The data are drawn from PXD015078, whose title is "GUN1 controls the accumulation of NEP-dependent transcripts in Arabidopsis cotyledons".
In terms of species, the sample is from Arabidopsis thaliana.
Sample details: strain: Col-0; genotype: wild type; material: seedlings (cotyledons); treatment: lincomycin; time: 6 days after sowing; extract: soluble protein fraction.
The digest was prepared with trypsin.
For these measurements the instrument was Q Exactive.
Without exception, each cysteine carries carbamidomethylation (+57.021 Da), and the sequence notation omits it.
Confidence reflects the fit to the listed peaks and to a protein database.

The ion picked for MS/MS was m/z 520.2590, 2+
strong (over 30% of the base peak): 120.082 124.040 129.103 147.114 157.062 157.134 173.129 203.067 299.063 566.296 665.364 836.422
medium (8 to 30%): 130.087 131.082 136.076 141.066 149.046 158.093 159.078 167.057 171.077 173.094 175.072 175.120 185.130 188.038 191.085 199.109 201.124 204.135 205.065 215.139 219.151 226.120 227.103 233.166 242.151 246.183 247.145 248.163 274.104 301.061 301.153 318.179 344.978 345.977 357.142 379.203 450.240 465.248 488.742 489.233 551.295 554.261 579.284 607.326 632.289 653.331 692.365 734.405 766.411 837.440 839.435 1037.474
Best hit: SDATVTFNGK
Certainty: very strong, 99%
PTMs: none | Calculated monoisotopic mass: 1038.4982 Da | Error: +5.1 ppm | Share of listed intensity explained: 39% | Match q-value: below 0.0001 | Neutral mass: 1038.503 Da | Residues whose order the peaks leave open: S1-D2
Fragment matches: 120.082 [F immonium], 129.103 [y1-H2O], 130.087 [y1-NH3], 147.114 [y1], 175.072 [a2], 203.067 [b2], 204.135 [y2], 274.104 [b3], 301.153 [y3-NH3], 318.179 [y3], 357.142 [b4-H2O], 465.248 [y4], 566.296 [y5], 665.364 [y6], 766.411 [y7]